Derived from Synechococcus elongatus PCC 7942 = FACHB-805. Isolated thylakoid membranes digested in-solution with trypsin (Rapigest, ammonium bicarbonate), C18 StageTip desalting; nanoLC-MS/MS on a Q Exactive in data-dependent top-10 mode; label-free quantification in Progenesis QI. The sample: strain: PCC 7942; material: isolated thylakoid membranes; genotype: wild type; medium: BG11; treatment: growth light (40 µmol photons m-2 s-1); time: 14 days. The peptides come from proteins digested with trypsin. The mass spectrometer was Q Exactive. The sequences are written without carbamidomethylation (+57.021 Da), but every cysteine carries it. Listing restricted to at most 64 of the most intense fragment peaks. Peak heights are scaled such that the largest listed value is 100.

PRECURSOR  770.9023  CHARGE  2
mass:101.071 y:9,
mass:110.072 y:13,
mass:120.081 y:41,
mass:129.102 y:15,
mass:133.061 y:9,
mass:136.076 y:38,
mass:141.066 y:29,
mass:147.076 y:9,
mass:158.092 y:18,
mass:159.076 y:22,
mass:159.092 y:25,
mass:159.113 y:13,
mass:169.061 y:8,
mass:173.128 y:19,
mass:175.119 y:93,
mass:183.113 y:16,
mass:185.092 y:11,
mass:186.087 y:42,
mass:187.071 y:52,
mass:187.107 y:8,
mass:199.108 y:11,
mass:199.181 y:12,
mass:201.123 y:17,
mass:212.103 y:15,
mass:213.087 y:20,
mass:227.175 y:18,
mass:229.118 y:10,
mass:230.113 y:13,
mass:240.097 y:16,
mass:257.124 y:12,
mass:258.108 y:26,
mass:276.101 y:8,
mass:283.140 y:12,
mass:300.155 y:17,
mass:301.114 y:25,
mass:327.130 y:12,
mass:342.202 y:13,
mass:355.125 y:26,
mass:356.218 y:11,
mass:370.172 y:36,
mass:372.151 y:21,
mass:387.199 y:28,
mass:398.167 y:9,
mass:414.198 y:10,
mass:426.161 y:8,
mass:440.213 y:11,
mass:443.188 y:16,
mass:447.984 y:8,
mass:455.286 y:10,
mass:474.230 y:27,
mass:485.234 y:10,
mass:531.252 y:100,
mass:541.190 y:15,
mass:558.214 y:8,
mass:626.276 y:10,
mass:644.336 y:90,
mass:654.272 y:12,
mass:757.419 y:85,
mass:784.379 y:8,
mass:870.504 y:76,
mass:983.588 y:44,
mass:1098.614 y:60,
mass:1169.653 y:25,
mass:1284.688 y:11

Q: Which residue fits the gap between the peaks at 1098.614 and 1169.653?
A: A gap of 71.039 fits alanine (A), residue mass 71.037.

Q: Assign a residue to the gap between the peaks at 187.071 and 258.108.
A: A gap of 71.037 fits alanine (A), residue mass 71.037.

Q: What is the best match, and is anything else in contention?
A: ADANADLLILGSPDR (99%)

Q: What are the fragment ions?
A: 158.092 = y1-NH3, 159.076 = a2, 169.061 = b2-H2O, 175.119 = y1, 185.092 = int(SP), 186.087 = int(AN), 187.071 = b2, 199.181 = int(LL-CO), 201.123 = int(DL-CO), 213.087 = int(PD), 227.175 = int(LL), 229.118 = int(DL), 230.113 = a3, 240.097 = b3-H2O, 257.124 = int(ANA), 258.108 = b3, 300.155 = int(ADL), 301.114 = int(DAN), 342.202 = int(DLL), 355.125 = b4-NH3, 370.172 = y3-NH3, 372.151 = b4, 387.199 = y3, 414.198 = int(NADL), 426.161 = b5-NH3, 443.188 = b5, 455.286 = int(DLLI), 474.230 = y4, 531.252 = y5, 541.190 = b6-NH3, 558.214 = b6, 644.336 = y6, 654.272 = b7-NH3, 757.419 = y7, 784.379 = b8, 870.504 = y8, 983.588 = y9, 1098.614 = y10, 1169.653 = y11

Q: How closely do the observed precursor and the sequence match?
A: The error is +0.5 ppm, given a calculated m/z of 770.9019.

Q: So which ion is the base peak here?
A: m/z 531.252 is y5: the last 5 residues (GSPDR), charge 1+.